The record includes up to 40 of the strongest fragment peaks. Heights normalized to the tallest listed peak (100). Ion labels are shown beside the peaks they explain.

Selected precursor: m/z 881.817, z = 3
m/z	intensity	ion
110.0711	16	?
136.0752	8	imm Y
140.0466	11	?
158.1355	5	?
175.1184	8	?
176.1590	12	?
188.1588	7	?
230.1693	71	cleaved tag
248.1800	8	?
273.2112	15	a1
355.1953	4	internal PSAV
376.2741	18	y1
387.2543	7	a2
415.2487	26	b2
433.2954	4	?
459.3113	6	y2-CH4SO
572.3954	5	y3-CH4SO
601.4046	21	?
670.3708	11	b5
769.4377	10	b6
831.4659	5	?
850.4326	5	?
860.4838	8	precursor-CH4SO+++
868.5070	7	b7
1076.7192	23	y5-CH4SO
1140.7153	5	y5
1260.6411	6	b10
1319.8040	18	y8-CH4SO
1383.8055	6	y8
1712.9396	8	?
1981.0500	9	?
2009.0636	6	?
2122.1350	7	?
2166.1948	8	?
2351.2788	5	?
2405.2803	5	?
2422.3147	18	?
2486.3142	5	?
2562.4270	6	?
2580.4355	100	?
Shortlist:
1. [+229.1629]-ANPSAVVYNDAGDK[+229.1629]FLM[+15.9949]K[+229.1629], 90%
Modifications: a TMT 6/10/11-plex tag on the N-terminus, a TMT 6/10/11-plex tag on K14, oxidation on M17 and a TMT 6/10/11-plex tag on K18; Elemental formula: C110[13C]12H194N25[15N]3O34S; Monoisotopic mass: 2642.4347 Da; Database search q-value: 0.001; Precursor neutral mass: 2642.429 Da; Residues whose order the peaks leave open: A1-N2, P3-A5, Y8-D10, A11-D13, K14-M17

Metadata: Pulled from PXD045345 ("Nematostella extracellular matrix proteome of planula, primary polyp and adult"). The sample was prepared from Nematostella vectensis. Proteins were subjected to digestion with trypsin. The peptides were measured on Q Exactive.